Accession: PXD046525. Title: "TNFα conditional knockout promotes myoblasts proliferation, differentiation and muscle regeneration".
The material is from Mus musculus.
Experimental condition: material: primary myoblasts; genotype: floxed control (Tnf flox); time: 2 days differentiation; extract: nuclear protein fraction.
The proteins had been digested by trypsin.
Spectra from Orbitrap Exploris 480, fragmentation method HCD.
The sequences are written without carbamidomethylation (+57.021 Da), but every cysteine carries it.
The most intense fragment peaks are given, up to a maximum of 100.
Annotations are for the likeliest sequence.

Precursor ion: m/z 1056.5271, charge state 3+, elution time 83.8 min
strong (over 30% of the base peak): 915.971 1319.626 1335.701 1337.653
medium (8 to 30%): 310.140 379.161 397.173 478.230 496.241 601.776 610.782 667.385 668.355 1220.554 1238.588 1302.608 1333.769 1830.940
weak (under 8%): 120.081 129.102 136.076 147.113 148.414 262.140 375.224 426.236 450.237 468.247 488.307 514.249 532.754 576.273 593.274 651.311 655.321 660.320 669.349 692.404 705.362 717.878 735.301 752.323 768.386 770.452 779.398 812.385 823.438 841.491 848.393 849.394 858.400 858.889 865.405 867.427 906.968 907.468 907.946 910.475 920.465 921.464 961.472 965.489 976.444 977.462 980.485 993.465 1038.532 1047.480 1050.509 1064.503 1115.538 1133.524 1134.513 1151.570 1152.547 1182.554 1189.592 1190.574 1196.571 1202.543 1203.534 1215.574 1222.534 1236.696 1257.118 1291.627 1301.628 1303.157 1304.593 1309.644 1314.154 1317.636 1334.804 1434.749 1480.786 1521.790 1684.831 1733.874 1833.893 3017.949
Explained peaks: 120.081 = immonium F, 129.102 = y1-H2O, 147.113 = y1, 262.140 = y2, 310.140 = int. PPD, 375.224 = y3, 397.173 = int. PPDS, 426.236 = int. PSLQ, 488.307 = y4, 496.241 = int. PPDSV, 532.754 = b9^2+, 576.273 = b10^2+, 610.782 = b11-H2O^2+, 660.320 = b12-H2O^2+, 668.355 = y12^2+, 692.404 = y6, 717.878 = y13^2+, 735.301 = b6-NH3, 752.323 = b6, 823.438 = y7, 848.393 = b7-NH3, 858.400 = b16-H2O^2+, 858.889 = b16-NH3^2+, 865.405 = b7, 906.968 = y17-H2O^2+, 907.468 = y17-NH3^2+, 907.946 = b17-H2O^2+, 910.475 = y8, 915.971 = y17^2+, 965.489 = y18^2+, 976.444 = b8-NH3, 993.465 = b8, 1038.532 = y9, 1047.480 = b9-NH3, 1050.509 = precursor-H2O^3+, 1064.503 = b9, 1133.524 = b10-H2O, 1134.513 = b10-NH3, 1220.554 = b11-H2O, 1309.644 = a12, 1319.626 = b12-H2O, 1335.701 = y12, 1337.653 = b12, 1434.749 = y13, 1521.790 = y14, 1733.874 = y16, 1830.940 = y17
Proposed peptide: QDEIEHLQASSVPPDSVPSLQSMGFLLDK, probability 0.99
Molecular formula: C138H219N35O48S | Theoretical neutral mass: 3166.5492 Da | Matched intensity: 66% | From protein: Pre-B-cell leukemia transcription factor-interacting protein 1 (Pbxip1, Q3TVI8) | Organism: Mus musculus | Observed mass: 3166.559 Da